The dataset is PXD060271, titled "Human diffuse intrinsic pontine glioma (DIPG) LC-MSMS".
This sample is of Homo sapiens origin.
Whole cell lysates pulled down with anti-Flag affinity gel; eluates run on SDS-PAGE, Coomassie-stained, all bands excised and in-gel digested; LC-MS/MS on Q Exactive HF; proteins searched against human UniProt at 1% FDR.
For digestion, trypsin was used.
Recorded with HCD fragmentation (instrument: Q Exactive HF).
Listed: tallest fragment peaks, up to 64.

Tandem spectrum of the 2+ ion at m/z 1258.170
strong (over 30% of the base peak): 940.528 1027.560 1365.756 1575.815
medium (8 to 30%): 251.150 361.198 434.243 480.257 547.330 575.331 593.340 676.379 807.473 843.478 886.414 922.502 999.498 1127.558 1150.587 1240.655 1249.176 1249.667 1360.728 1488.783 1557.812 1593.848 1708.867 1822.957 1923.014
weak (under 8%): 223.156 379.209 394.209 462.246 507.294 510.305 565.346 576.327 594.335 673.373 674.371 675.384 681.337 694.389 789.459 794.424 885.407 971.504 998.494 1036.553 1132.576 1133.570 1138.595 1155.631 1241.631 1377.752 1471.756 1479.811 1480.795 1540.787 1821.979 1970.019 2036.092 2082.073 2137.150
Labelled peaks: a2 223.156; b2 251.150; b3-H2O 361.198; b3 379.209; int. PPAQ 394.209; y3 434.243; b4-H2O 462.246; b4 480.257; int. PPAQI 507.294; y4 547.330; a5 565.346; b5-H2O 575.331; b5 593.340; y12-H2O++ 674.371; y5 675.384; b6-H2O 676.379; int. PPAQIC[Propionamide] 681.337; b6 694.389; b7-H2O 789.459; b7 807.473; y7 843.478; b8 922.502; y8 940.528; y9 1027.560; b9 1036.553; b10-H2O 1132.576; b10-NH3 1133.570; y10-NH3 1138.595; b10 1150.587; y10 1155.631; p-H2O++ 1249.176; p-NH3++ 1249.667; b12 1360.728; y12 1365.756; b13-NH3 1471.756; y13 1479.811; b13 1488.783; b14-H2O 1557.812; b14 1575.815; y14 1593.848; y15 1708.867; y16 1821.979; b17-H2O 1822.957; y17 1923.014; y18 2036.092; b19 2082.073; y19 2137.150
Putative IDs:
1) HLQTITLDNNPLQSPPAQIC[Propionamide]IK	moderate